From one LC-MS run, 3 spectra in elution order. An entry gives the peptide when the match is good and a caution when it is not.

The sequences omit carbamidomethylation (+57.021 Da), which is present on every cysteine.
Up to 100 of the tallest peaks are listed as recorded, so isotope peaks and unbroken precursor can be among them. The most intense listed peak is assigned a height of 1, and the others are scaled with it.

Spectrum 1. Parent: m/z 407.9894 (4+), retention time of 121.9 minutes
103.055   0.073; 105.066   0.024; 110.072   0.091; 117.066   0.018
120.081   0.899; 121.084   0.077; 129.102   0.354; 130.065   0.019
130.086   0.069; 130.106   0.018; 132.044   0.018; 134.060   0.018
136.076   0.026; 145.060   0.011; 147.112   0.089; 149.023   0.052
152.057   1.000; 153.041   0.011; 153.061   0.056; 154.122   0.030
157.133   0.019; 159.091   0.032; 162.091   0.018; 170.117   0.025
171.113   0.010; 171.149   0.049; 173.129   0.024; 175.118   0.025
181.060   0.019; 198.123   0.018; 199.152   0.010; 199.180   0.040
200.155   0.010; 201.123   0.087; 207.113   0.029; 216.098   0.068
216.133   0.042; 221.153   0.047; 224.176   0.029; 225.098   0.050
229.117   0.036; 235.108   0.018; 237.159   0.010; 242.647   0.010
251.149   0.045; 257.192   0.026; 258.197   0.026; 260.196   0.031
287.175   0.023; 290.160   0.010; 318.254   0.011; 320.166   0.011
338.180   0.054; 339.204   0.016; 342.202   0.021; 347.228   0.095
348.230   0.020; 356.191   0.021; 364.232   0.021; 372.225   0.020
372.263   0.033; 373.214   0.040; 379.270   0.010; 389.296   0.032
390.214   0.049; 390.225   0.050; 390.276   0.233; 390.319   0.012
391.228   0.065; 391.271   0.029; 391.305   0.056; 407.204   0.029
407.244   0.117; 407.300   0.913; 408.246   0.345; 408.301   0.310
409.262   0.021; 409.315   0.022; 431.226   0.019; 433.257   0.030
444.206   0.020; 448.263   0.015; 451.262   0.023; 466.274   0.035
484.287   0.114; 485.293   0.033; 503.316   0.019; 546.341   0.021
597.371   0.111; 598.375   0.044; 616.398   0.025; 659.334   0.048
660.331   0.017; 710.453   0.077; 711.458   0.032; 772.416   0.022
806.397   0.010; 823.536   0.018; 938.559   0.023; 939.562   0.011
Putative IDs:
1) FSKSQLDIIIHSLK, probability 0.99
Mass error: -0.8 ppm
Intensity explained: 34%
Protein's organism: Homo sapiens
Peak annotations: H immonium = 110.072, F immonium = 120.081, F immonium isotope = 121.084, y1-H2O = 129.102, y1-NH3 = 130.086, y1-H2O isotope = 130.106, y1 = 147.112, a2 = 207.113, b2 = 235.108, y4(2+) = 242.647, y2 = 260.196, internal IHS = 338.180, internal LDI = 342.202, y3 = 347.228, y3 isotope = 348.230, internal IIH = 364.232, internal SKSQ = 431.226, internal SQLD = 444.206, internal IIHS = 451.262, y4-H2O = 466.274, y4 = 484.287, y4 isotope = 485.293, y5 = 597.371, y5 isotope = 598.375, y6 = 710.453, y6 isotope = 711.458, b7 = 806.397, y7 = 823.536, y8 = 938.559, y8 isotope = 939.562

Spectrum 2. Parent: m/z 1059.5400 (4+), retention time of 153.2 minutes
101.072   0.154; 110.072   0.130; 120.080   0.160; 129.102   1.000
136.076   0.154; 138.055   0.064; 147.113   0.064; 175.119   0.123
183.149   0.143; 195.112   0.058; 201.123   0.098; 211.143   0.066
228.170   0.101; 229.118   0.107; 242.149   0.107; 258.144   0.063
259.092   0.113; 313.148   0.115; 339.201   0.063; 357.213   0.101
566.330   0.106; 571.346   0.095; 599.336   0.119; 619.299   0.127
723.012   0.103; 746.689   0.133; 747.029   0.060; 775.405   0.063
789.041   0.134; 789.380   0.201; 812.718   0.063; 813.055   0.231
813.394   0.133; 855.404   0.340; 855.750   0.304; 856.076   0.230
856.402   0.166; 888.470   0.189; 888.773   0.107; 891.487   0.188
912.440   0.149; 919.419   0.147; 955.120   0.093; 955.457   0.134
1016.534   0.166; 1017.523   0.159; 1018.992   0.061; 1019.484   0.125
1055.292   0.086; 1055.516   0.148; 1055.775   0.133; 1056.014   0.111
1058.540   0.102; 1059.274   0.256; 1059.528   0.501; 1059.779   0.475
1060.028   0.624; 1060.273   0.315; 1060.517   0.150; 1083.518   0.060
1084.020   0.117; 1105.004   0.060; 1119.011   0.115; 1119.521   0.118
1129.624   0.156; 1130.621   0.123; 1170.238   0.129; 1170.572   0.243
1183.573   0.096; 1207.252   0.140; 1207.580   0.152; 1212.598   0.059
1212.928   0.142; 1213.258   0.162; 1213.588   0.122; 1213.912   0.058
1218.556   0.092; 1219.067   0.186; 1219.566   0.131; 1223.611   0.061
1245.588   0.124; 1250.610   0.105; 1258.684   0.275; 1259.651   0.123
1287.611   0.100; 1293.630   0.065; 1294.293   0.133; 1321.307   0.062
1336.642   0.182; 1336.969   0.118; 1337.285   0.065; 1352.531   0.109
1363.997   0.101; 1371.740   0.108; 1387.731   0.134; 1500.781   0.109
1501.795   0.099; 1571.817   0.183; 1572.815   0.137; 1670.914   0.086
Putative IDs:
1) KVEELQACVETARQEQHEAQAQVAELELQLRSEQQK selected as M+1, probability 0.70
2) KVEELQACVETARQEQHEAQ(+0.98)AQVAELELQLRSEQQK, probability 0.10
3) another sequence or form, probability 0.20
Peak annotations for the leading candidate: Q immonium = 101.072, H immonium = 110.072, y1-H2O = 129.102, y1 = 147.113, b2-NH3 = 211.143, b2 = 228.170, y2-NH3 = 258.144, b3-H2O = 339.201, b3 = 357.213, a5 = 571.346, b5 = 599.336, y5 = 619.299, y6 = 775.405, b20(3+) = 789.041, b20(3+) isotope = 789.380, b21(3+) = 812.718, b21(3+) isotope = 813.055, b21(3+) 2nd isotope = 813.394, b22(3+) = 855.404, y7 = 888.470, y15-NH3(2+) = 891.487, b25(3+) = 955.120, b25(3+) isotope = 955.457, y8 = 1016.534, b17(2+) = 1018.992, precursor(4+) = 1059.274, precursor(4+) isotope = 1059.528, precursor(4+) 2nd isotope = 1059.779, precursor(4+) 3rd isotope = 1060.028, b18(2+) = 1083.518, b18(2+) isotope = 1084.020, b19(2+) = 1119.011, b19(2+) isotope = 1119.521, y9 = 1129.624, y9 isotope = 1130.621, y31(3+) = 1212.598, y31(3+) isotope = 1212.928, y31(3+) 2nd isotope = 1213.258, y31(3+) 3rd isotope = 1213.588, b21(2+) = 1218.556, b21(2+) isotope = 1219.067, b21(2+) 2nd isotope = 1219.566, y21-NH3(2+) = 1223.611, y10 = 1258.684, b11 = 1287.611, y11 = 1371.740, y12 = 1500.781, y12 isotope = 1501.795, y13 = 1571.817, y13 isotope = 1572.815, y14 = 1670.914

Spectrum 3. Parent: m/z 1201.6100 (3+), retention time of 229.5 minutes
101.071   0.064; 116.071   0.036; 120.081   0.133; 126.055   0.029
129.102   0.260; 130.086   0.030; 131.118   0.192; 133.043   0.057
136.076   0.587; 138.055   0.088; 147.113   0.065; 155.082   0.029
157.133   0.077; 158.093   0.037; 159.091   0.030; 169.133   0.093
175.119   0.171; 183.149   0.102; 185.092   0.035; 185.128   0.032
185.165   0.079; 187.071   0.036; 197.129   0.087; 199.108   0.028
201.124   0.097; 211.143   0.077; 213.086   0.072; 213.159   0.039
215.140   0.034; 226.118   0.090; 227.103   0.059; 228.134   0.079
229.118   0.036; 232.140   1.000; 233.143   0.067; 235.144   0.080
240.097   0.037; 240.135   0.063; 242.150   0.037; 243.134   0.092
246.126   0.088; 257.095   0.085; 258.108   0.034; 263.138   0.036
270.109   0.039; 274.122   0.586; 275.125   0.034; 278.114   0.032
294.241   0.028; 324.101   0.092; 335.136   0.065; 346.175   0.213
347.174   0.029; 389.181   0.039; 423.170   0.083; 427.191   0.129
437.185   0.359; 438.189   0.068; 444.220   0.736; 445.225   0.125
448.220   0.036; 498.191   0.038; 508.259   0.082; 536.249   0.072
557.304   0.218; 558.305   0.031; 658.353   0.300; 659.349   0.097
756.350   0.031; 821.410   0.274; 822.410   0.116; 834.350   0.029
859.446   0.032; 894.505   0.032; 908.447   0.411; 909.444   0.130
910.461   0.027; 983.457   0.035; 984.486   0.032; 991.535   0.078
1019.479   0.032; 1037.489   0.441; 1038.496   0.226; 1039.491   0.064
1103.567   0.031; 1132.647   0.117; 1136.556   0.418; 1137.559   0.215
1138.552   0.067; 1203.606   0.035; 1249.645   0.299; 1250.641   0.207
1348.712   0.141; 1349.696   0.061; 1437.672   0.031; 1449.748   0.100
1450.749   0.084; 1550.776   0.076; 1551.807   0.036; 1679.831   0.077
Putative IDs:
1) LCYVGYNIEQEQKLALETTVLVESYTLPDGR selected as M+1, probability 0.90
Intensity explained: 80%
Protein's organism: Homo sapiens
Peak annotations: Q immonium = 101.071, C(cam) immonium = 133.043, Y immonium = 136.076, internal LA-CO = 157.133, y1-NH3 = 158.093, y1 = 175.119, internal LP-CO = 183.149, internal PD-CO = 185.092, internal LA = 185.128, internal VL-CO = 185.165, internal TL-H2O = 197.129, internal TV = 201.124, internal LP = 211.143, internal PD = 213.086, internal VL = 213.159, internal TL = 215.140, internal NI = 228.134, internal VE = 229.118, y2 = 232.140, y2 isotope = 233.143, internal YV-CO = 235.144, internal EQ-H2O = 240.097, internal IE = 243.134, a2 = 246.126, internal EQ = 258.108, internal YV = 263.138, internal PDG = 270.109, b2 = 274.122, b2 isotope = 275.125, internal YN = 278.114, internal CY = 324.101, internal GYN = 335.136, internal CYV = 423.170, y4-NH3 = 427.191, b3 = 437.185, b3 isotope = 438.189, y4 = 444.220, y4 isotope = 445.225, internal GYNI = 448.220, a4 = 508.259, b4 = 536.249, y5 = 557.304, y5 isotope = 558.305, y6 = 658.353, y7 = 821.410, y7 isotope = 822.410, y8 = 908.447, y8 isotope = 909.444, b8 = 983.457, y9-H2O = 1019.479, y9 = 1037.489, y9 isotope = 1038.496, y9 2nd isotope = 1039.491, y10 = 1136.556, y10 isotope = 1137.559, y10 2nd isotope = 1138.552, y11 = 1249.645, y11 isotope = 1250.641, y12 = 1348.712, y13 = 1449.748, y13 isotope = 1450.749, y15 = 1679.831

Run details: Organism(s): Homo sapiens. The study maps proteome changes in primary human peripheral blood mononuclear cells after inflammatory stimulation and after treatment of activated cells with the glucocorticoid dexamethasone. This dataset holds the nuclear protein fraction of stimulated, dexamethasone-treated cells from three donors, each split into four fractions and measured twice. Experimental condition: material: peripheral blood mononuclear cells; treatment: inflammatory stimulation plus dexamethasone; extract: nuclear proteins; method: Q Exactive LC-MS/MS. The enzyme used for digestion was trypsin. Which fragmentation method? HCD.